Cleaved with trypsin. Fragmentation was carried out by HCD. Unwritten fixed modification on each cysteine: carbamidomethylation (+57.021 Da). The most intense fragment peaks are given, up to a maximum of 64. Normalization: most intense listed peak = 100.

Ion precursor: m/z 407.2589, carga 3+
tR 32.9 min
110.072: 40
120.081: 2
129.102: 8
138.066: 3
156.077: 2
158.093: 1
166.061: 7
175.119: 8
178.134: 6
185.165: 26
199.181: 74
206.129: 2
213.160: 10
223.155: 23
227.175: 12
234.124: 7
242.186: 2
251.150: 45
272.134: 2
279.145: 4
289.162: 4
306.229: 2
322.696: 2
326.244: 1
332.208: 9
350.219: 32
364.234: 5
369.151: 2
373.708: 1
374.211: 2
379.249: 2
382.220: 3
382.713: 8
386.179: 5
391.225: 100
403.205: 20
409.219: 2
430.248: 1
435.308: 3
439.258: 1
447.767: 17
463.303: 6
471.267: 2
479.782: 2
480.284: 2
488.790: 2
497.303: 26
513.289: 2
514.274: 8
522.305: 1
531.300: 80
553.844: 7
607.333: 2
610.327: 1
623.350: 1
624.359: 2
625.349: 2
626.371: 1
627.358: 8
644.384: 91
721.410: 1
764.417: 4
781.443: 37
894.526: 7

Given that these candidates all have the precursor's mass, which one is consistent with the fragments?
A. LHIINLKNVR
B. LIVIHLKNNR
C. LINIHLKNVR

Selected: B, LIVIHLKNNR.

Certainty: 99%
Fragment matches: 175.119 [y1], 289.162 [y2], 403.205 [y3], 531.300 [y4], 644.384 [y5], 322.696 [y5(2+)], 781.443 [y6], 391.225 [y6(2+)], 894.526 [y7], 447.767 [y7(2+)], 497.303 [y8(2+)], 553.844 [y9(2+)], 227.175 [b2], 326.244 [b3], 158.093 [y1-NH3], 272.134 [y2-NH3], 386.179 [y3-NH3], 513.289 [y4-H2O], 514.274 [y4-NH3], 627.358 [y5-NH3], 764.417 [y6-NH3], 382.713 [y6-NH3(2+)], 439.258 [y7-NH3(2+)], 488.790 [y8-NH3(2+)], 199.181 [a2], 185.165 [internal IV-CO], 213.160 [internal IV], 223.155 [internal IH-CO], 242.186 [internal LK], 251.150 [internal IH], 350.219 [internal VIH], 364.234 [internal IHL], 463.303 [internal IVIH], 110.072 [H immonium]